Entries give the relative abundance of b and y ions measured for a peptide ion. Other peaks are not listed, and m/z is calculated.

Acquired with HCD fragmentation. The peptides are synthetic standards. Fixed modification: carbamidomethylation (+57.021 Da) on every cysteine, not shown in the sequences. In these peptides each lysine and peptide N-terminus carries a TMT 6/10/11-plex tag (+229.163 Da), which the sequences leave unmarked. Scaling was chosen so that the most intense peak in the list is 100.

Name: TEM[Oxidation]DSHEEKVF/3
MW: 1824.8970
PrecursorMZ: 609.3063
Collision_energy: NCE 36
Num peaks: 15
166.086 6 y1
331.218 5 b1
473.711 14 b6++
509.282 19 y6++
538.232 12 b7++
552.798 17 y7++
602.753 12 b8++
607.296 5 b3
610.311 3 y8++
622.413 38 y3
722.323 43 b4
751.455 71 y4
809.355 35 b5
880.498 100 y5
1017.557 8 y6

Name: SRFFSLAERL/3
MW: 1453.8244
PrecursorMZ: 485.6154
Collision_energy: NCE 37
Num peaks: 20
132.102 13 y1
237.155 47 b2++
288.203 25 y2
310.690 8 b3++
317.202 7 b1
384.224 5 b4++
417.246 11 y3
418.237 4 y7++
427.740 26 b5++
484.282 40 b6++
488.283 100 y4
519.800 81 b7++
569.822 5 y9++
584.322 91 b8++
601.367 36 y5
688.399 55 y6
835.467 18 y7
854.472 5 b5
967.556 3 b6
982.536 12 y8

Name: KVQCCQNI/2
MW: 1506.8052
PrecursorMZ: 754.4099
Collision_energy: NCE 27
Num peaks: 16
246.145 4 y2
374.203 3 y3
487.797 4 b4++
534.234 3 y4
567.812 13 b5++
587.428 11 b1
631.841 58 b6++
686.497 7 b2
688.863 100 b7++
694.265 5 y5
814.555 8 b3
822.323 2 y6
921.392 2 y7
974.586 3 b4
1134.616 3 b5
1262.675 3 b6